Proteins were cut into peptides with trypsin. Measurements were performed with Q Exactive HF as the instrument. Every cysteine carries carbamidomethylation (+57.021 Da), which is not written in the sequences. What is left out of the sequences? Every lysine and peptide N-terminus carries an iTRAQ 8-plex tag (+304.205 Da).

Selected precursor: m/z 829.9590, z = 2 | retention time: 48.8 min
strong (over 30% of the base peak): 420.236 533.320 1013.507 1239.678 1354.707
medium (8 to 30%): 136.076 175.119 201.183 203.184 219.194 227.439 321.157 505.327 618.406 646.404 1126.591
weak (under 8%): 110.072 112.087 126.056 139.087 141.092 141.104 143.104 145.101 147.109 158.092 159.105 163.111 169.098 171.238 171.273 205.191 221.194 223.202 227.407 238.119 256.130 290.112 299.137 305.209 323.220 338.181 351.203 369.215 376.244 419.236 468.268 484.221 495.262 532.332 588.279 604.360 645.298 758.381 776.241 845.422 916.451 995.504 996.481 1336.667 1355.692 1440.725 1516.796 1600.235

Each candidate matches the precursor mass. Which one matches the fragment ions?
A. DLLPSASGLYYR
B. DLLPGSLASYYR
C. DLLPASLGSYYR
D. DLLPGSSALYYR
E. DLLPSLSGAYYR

DLLPASLGSYYR, listed as C.

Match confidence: 0.99
Peak labels: {"b1": 420.236, "y9": 1013.507, "b2": 533.320, "y11": 1239.678, "y1": 175.119, "b3": 646.404, "Imm-Y": 136.076, "y10": 1126.591, "a2": 505.327, "y2-NH3": 321.157, "a3": 618.406, "y9-NH3": 996.481, "internal-PAS": 256.130, "y5": 645.298, "internal-PA": 169.098, "internal-PA-CO": 141.104, "y9-H2O": 995.504, "y3-NH3": 484.221, "cleaved tag": 305.209, "y2": 338.181, "y8": 916.451, "Imm-R-NH3": 112.087, "y1-NH3": 158.092, "internal-LPAS": 369.215, "internal-PAS-H2O": 238.119, "y7": 845.422, "y6": 758.381, "y4": 588.279}